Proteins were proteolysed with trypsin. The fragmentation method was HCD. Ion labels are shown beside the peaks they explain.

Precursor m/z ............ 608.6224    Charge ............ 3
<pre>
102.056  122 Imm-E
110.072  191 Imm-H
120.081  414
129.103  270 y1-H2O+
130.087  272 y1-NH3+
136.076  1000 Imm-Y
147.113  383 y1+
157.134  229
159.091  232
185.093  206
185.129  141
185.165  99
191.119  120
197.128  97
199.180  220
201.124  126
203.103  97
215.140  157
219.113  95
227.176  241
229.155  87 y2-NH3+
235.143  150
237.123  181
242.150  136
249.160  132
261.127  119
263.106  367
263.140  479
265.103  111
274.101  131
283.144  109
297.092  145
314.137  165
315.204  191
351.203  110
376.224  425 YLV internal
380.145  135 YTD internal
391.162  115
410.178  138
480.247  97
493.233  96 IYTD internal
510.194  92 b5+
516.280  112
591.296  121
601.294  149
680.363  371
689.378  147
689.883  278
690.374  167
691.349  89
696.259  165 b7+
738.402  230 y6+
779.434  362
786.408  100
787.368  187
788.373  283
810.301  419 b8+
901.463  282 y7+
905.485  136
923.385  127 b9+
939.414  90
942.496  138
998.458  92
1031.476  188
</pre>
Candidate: DGHAEGENIYTDYLVK [90%]
Modified residues: none
Formula: C80H118N20O29
Monoisotopic mass: 1822.8374 Da
Explained intensity: 34%
Neutral mass: 1822.845 Da